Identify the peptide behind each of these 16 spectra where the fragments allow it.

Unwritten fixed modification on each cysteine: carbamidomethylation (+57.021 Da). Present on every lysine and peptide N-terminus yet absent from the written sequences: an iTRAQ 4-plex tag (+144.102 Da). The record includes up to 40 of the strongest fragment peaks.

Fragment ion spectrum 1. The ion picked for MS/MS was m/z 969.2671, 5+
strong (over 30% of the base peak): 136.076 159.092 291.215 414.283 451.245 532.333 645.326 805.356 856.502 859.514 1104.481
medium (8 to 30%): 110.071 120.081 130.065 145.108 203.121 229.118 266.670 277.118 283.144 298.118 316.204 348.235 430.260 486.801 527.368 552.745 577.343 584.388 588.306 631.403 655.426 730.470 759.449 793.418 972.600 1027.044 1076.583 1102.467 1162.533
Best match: KDVVELTDDTFDKNVLDSEDVWMVEFYAPW[Oxidation]CGHCK at M+2, low, 45% or KDVVELTDDTFDKNVLDSEDVWMVEFYAP[Oxidation]WCGHCK at M+2, low, 45%
Too few site-determining ions to place the modification firmly.
Observed mass: 4841.299 Da (M+2 peak)
Peak identities (first sequence):
110.071 → Imm-H
120.081 → Imm-F
136.076 → Imm-Y
145.108 → cleaved tag
159.092 → Imm-W
229.118 → int. VE
266.670 → b2++
277.118 → int. EF
291.215 → y1
316.204 → b3++
430.260 → b5++
451.245 → y2
486.801 → b6++
532.333 → b2
552.745 → y7++
588.306 → y3
631.403 → b3
645.326 → y4
730.470 → b4
805.356 → y5
859.514 → b5
972.600 → b6
1027.044 → b14++
1076.583 → b15++
1104.481 → y7

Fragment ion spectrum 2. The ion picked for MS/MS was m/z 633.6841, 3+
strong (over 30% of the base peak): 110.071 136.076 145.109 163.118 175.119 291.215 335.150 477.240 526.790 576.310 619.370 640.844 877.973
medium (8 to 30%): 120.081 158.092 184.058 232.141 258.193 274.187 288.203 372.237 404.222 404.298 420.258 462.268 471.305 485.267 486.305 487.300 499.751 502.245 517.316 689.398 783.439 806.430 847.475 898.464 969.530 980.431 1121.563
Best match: KSDIDEIVLVGGSTR + a sodium ion in place of a proton (+21.982 Da) (site open), high, 90%
Observed mass: 1898.030 Da
Peak identities:
145.109 → cleaved tag
158.092 → y1-NH3
175.119 → y1
477.240 → y5
499.751 → b6++
526.790 → y10++
576.310 → y6
619.370 → b3
640.844 → y12++
689.398 → y7
847.475 → b5

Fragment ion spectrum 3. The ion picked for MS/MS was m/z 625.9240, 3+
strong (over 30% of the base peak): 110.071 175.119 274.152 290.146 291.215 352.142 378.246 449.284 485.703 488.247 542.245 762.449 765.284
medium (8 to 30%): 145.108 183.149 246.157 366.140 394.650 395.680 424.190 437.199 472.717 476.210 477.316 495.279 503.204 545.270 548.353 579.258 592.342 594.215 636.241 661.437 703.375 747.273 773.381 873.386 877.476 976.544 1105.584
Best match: ECCHGD[Dehydrated]LLECADDR, high, 85% or anything else, very low, 15%
Modifications: dehydration on D6 | Cleavages seen: 9 of 13 | Observed mass: 1874.750 Da | Order not shown by the fragments: D6-L8, A11-D12
Peak identities:
110.071 → Imm-H
145.108 → cleaved tag
175.119 → y1
246.157 → a1
274.152 → b1
290.146 → y2
366.140 → b4++
394.650 → b5++
476.210 → y4
594.215 → b3
636.241 → y5
747.273 → y6-H2O
765.284 → y6

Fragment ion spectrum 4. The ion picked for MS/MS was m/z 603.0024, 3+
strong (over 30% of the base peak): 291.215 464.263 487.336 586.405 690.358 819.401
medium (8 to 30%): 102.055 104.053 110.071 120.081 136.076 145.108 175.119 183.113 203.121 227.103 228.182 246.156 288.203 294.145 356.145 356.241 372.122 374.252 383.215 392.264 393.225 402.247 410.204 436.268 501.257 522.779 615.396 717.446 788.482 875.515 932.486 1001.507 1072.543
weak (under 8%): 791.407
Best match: TFAPEEISAMVLT[Dehydrated]K, high, 90%
Modifications: dehydration on T13 | Cleavages seen: 12 of 13 | Observed mass: 1805.985 Da | Order not shown by the fragments: P4-E5
Peak identities:
102.055 → Imm-E
104.053 → Imm-M
120.081 → Imm-F
145.108 → cleaved tag
227.103 → int. PE
246.156 → b1
291.215 → y1
356.145 → int. PEE
356.241 → y2-H2O
374.252 → y2
393.225 → b2
436.268 → a3
464.263 → b3
487.336 → y3
586.405 → y4
690.358 → b5
717.446 → y5
788.482 → y6
791.407 → a6
819.401 → b6
875.515 → y7
932.486 → b7
1001.507 → b8-H2O
1072.543 → b9-H2O

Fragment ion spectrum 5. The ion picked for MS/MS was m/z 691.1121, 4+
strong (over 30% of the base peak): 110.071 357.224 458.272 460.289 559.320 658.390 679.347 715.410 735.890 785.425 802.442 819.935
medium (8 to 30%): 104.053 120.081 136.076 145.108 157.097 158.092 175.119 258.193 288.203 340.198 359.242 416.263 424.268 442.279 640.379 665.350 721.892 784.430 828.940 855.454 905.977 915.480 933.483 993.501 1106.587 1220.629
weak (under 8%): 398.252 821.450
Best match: LTTPTYGDLNHLVSATMSGVTTS[Dehydrated]LR, moderate, 80% or LTTPTYGDLNHLVSATMSGVTT[Dehydrated]SLR, very low, 5%
Too few site-determining ions to place the modification firmly.
Observed mass: 2760.419 Da
Peak identities (first sequence):
104.053 → Imm-M
110.071 → Imm-H
136.076 → Imm-Y
145.108 → cleaved tag
157.097 → int. GV
158.092 → y1-NH3
175.119 → y1
258.193 → b1
288.203 → y2
340.198 → y3-NH3
357.224 → y3
359.242 → b2
442.279 → b3-H2O
458.272 → y4
460.289 → b3
559.320 → y5
640.379 → b5-H2O
658.390 → b5
679.347 → b11++
715.410 → y7
735.890 → b12++
784.430 → y8-H2O
785.425 → b13++
802.442 → y8
819.935 → b14-H2O++
821.450 → b6
828.940 → b14++
855.454 → b15-H2O++
905.977 → b16-H2O++
915.480 → y9-H2O
933.483 → y9
993.501 → b8
1106.587 → b9
1220.629 → b10

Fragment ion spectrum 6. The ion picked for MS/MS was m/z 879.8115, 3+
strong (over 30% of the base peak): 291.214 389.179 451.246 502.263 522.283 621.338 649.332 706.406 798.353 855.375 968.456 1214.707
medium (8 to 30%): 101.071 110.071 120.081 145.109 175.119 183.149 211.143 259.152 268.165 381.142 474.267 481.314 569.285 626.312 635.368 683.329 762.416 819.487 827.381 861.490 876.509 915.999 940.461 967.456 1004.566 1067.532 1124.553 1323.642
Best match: NFYGGN[Deamidated]GIVGAQVPLGAGIALACK at M+1, high, 90%
Modifications: deamidation on N6 | Cleavages seen: 19 of 23 | Observed mass: 2636.413 Da (M+1 peak) | Order not shown by the fragments: F2-Y3, A11-Q12, P14-L15, G16-A17
Peak identities:
101.071 → Imm-Q
120.081 → Imm-F
145.109 → cleaved tag
183.149 → int. PL-CO
211.143 → int. PL
259.152 → b1
268.165 → int. PLG
291.214 → y1
451.246 → y2
522.283 → y3
569.285 → b3
626.312 → b4
635.368 → y4
683.329 → b5
706.406 → y5
798.353 → b6
819.487 → y6
827.381 → a7
855.375 → b7
876.509 → y7
940.461 → a8
968.456 → b8
1004.566 → y9
1067.532 → b9
1124.553 → b10
1214.707 → y11
1323.642 → b12

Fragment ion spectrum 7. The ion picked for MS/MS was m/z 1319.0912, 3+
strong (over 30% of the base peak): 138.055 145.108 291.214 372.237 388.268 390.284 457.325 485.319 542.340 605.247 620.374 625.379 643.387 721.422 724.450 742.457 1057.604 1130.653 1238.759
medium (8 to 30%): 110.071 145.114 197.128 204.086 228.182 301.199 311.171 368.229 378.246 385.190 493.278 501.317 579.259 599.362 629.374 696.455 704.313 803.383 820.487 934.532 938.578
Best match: IGGIGTVPVGRVETGVLKPGMVVTFAPVNVTTEVK at M+1, high, 90%
Modifications: only the fixed ones | Cleavages seen: 13 of 34 | Observed mass: 3954.252 Da (M+1 peak) | Order not shown by the fragments: I1-G3, P8-V9, G10-A26, P27-V28, T32-E33
Peak identities:
145.108 → cleaved tag
197.128 → int. VP
291.214 → y1
311.171 → int. PVN
372.237 → b3
385.190 → int. PGMV
390.284 → y2
457.325 → a4
485.319 → b4
501.317 → y3-H2O
542.340 → b5
620.374 → y4
625.379 → b6-H2O
643.387 → b6
721.422 → y5
724.450 → b7-H2O
742.457 → b7
820.487 → y6
934.532 → y7
938.578 → b9
1130.653 → y9

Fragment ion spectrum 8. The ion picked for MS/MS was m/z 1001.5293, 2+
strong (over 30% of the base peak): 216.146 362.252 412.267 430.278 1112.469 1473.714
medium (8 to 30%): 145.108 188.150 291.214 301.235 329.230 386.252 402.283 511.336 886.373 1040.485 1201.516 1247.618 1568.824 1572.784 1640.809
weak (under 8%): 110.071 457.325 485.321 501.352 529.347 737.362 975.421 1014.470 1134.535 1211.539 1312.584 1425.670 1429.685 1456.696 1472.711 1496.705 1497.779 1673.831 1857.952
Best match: ALTVPELTQQMFDAK with a sodium ion in place of a proton (+21.982 Da) (unlocalised), high, 90%
Observed mass: 2001.044 Da
Peak identities:
145.108 → cleaved tag
188.150 → a1
216.146 → b1
291.214 → y1
301.235 → a2
329.230 → b2
362.252 → y2
402.283 → a3
412.267 → b3-H2O
430.278 → b3
501.352 → a4
511.336 → b4-H2O
529.347 → b4
737.362 → y11++
1134.535 → y8
1247.618 → y9
1456.696 → y11-NH3
1473.714 → y11
1572.784 → y12
1640.809 → b13
1673.831 → y13

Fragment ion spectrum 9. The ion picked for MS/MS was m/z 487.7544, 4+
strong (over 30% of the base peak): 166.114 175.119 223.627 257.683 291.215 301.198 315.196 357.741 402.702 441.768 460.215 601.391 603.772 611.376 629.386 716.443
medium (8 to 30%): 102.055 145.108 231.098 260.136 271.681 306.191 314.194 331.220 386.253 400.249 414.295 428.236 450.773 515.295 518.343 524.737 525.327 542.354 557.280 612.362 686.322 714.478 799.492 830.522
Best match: RLQSIGTEN[Deamidated]TEENRR, moderate, 80% or RLQSIGTENTEEN[Deamidated]RR, very low, 15%
Too few site-determining ions to place the modification firmly.
Observed mass: 1946.988 Da
Peak identities (first sequence):
102.055 → Imm-E
145.108 → cleaved tag
166.114 → y2++
175.119 → y1
231.098 → int. TE
271.681 → b3++
306.191 → b4-H2O++
314.194 → y2-NH3
315.196 → b4++
331.220 → y2
400.249 → b6++
402.702 → y6++
414.295 → b2
428.236 → y3-NH3
441.768 → b7-H2O++
450.773 → b7++
460.215 → y7++
515.295 → b8++
524.737 → y8++
525.327 → b3-NH3
542.354 → b3
557.280 → y4-NH3
601.391 → a4
603.772 → y10++
611.376 → b4-H2O
612.362 → b4-NH3
629.386 → b4
686.322 → y5-NH3
799.492 → b6

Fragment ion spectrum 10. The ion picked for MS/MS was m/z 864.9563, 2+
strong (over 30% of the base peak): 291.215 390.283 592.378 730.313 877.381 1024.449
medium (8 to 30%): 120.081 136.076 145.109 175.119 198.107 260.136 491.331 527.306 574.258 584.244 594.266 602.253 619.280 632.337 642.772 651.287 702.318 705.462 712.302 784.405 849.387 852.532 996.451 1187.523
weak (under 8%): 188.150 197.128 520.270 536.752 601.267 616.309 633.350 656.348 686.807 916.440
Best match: DTN[Ammonia-loss]GSQFFITTVK, low, 45% or DTNGSQ[Ammonia-loss]FFITTVK, very low, 30% or anything else, very low, 25%
Too few site-determining ions to place the modification firmly.
Observed mass: 1727.898 Da
Peak identities (first sequence):
120.081 → Imm-F
145.109 → cleaved tag
260.136 → b1
291.215 → y1
390.283 → y2
491.331 → y3
574.258 → a5
584.244 → b5-H2O
592.378 → y4
602.253 → b5
702.318 → a6
705.462 → y5
712.302 → b6-H2O
730.313 → b6
849.387 → a7
852.532 → y6
877.381 → b7
996.451 → a8
1024.449 → b8

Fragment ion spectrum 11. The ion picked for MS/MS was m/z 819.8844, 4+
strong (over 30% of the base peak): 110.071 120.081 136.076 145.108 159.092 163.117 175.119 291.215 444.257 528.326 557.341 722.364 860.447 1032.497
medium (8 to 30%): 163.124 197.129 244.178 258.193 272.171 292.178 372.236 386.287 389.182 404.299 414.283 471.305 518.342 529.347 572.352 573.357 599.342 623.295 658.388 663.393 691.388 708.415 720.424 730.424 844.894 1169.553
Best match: FW[Oxidation]EVISDEHGIDPTGTYHGDSDLQLER, low, 40% or anything else, low, 60%
Observed mass: 3275.508 Da
Peak identities:
110.071 → Imm-H
120.081 → Imm-F
136.076 → Imm-Y
145.108 → cleaved tag
159.092 → Imm-W
175.119 → y1
292.178 → b1
623.295 → b3
658.388 → y5
722.364 → b4
844.894 → y15++
860.447 → y7
1032.497 → y9
1169.553 → y10

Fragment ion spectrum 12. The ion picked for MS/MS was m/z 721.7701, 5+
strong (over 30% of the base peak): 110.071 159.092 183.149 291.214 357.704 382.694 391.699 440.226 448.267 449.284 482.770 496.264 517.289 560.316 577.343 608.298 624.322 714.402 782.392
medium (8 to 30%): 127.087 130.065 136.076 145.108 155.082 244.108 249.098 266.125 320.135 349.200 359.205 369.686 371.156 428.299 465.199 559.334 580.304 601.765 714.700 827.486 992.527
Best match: VDHQTGPIVWGEPGTN[Deamidated]GQHAFYQLIHQGTK, moderate, 70% or VDHQTGPIVWGEPGTNGQHAFYQLIHQGTK at M+1, very low, 10% or anything else, very low, 20%
Either deamidation, or the instrument picked a heavier isotope.
Observed mass: 3603.814 Da
Peak identities (first sequence):
110.071 → Imm-H
127.087 → int. GP-CO
136.076 → Imm-Y
145.108 → cleaved tag
155.082 → int. GP
159.092 → Imm-W
244.108 → int. WG
266.125 → int. HQ
291.214 → y1
357.704 → y5++
359.205 → b2
371.156 → int. PGTN[Deamidated]
382.694 → b6-H2O++
391.699 → b6++
440.226 → b7++
449.284 → y3
496.264 → b3
559.334 → y4-H2O
560.316 → y4-NH3
577.343 → y4
624.322 → b4
714.402 → y5
714.700 → y18+++
782.392 → b6
827.486 → y6
992.527 → b8

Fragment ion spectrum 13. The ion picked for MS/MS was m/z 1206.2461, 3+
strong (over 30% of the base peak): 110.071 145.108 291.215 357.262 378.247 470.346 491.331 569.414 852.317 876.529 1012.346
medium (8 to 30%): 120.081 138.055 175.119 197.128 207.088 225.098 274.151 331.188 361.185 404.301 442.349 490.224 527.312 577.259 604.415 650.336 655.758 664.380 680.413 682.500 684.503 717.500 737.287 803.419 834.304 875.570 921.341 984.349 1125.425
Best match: ESESCDCLQGFQLTHSLGGGTGSGMGTLLISK at M+1, moderate, 80% or ESESCDCLQGFQ[Deamidated]LTHSLGGGTGSGMGTLLISK, very low, 10%
Either deamidation, or the instrument picked a heavier isotope.
Observed mass: 3615.716 Da (M+1 peak)
Peak identities (first sequence):
110.071 → Imm-H
120.081 → Imm-F
145.108 → cleaved tag
207.088 → int. HS-H2O
225.098 → int. HS
274.151 → b1
291.215 → y1
361.185 → b2
378.247 → y2
490.224 → b3
491.331 → y3
577.259 → b4
604.415 → y4
717.500 → y5
737.287 → b5
834.304 → b6-H2O
852.317 → b6
875.570 → y7
984.349 → a7
1012.346 → b7
1125.425 → b8

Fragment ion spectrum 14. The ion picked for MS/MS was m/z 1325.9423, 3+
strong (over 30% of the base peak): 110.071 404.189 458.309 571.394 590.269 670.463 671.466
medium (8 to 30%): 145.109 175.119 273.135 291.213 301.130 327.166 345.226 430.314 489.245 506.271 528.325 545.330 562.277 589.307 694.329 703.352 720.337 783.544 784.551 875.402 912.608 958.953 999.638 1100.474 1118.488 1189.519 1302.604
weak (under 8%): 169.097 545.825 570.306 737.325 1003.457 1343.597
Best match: GSDWLGDQDAIHYM[Oxidation]TEQAPASVVELENYGMPFSR at M+2, moderate, 65% or GSDWLGDQDAIHYMTEQAP[Oxidation]ASVVELENYGMPFSR at M+2, very low, 10% or GSDWLGDQDAIHYM[Oxidation]TEQAPASVVELEN[Deamidated]YGMPFSR at M+1, very low, 10% or anything else, very low, 15%
Observed mass: 3974.805 Da (M+2 peak)
Peak identities (first sequence):
110.071 → Imm-H
145.109 → cleaved tag
169.097 → int. AP
175.119 → y1
273.135 → int. HY-CO
301.130 → int. HY
327.166 → int. APAS
404.189 → b3
489.245 → y4-NH3
506.271 → y4
562.277 → a4
590.269 → b4
694.329 → y6
703.352 → b5
720.337 → b12++
875.402 → b7
1003.457 → b8
1100.474 → y9
1118.488 → b9
1189.519 → b10
1302.604 → b11

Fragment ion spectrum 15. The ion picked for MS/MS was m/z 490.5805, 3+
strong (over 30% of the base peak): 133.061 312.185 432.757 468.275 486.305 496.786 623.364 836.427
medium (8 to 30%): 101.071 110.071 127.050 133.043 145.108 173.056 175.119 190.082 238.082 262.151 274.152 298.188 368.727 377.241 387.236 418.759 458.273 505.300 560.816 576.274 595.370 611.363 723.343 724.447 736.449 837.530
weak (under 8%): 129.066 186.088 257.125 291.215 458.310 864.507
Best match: EIVHIQAGQCGN, low, 50% or EIVHLQAGQCGN, low, 50%
Leucine and isoleucine cannot be told apart here.
Observed mass: 1468.720 Da
Peak identities (first sequence):
101.071 → Imm-Q
110.071 → Imm-H
129.066 → int. AG
133.043 → Imm-C(cam)
133.061 → y1
145.108 → cleaved tag
173.056 → y2-NH3
186.088 → int. GQ
190.082 → y2
257.125 → int. QAG
274.152 → b1
312.185 → b4++
368.727 → b5++
387.236 → b2
432.757 → b6++
458.310 → a3
468.275 → b7++
486.305 → b3
496.786 → b8++
560.816 → b9++
595.370 → a4
623.364 → b4
736.449 → b5
864.507 → b6

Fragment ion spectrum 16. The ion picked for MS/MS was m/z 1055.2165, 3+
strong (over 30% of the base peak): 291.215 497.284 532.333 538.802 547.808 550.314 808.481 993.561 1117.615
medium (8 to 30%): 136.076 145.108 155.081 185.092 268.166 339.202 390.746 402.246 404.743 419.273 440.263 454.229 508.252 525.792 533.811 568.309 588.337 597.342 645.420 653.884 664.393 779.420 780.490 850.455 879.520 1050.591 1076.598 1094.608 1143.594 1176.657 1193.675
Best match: KDLYANTVLSGGTTMYPGIADRMQK at M+1, low, 40% or KDLYANTVLSGGTTMYPGLADRMQK at M+1, low, 40% or anything else, very low, 20%
Leucine and isoleucine cannot be told apart here.
Observed mass: 3162.628 Da (M+1 peak)
Peak identities (first sequence):
136.076 → Imm-Y
145.108 → cleaved tag
155.081 → int. PG
268.166 → int. PGI
291.215 → y1
339.202 → int. PGIA
402.246 → y2-NH3
404.743 → b4++
419.273 → y2
440.263 → b5++
454.229 → int. PGIAD
497.284 → b6++
532.333 → b2
538.802 → b7-H2O++
547.808 → b7++
550.314 → y3
588.337 → b8-H2O++
597.342 → b8++
645.420 → b3
653.884 → b9++
780.490 → a4
808.481 → b4
879.520 → b5
993.561 → b6
1076.598 → b7-H2O
1094.608 → b7
1176.657 → b8-NH3
1193.675 → b8

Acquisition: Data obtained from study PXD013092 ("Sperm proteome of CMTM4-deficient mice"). Sample: Mus musculus. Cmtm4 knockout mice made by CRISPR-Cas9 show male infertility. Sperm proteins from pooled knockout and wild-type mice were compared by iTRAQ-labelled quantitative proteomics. Sample details: material: sperm; itraq mix: Cmtm4 knockout and wild type. The proteins had been digested by trypsin. These spectra were measured on Q Exactive.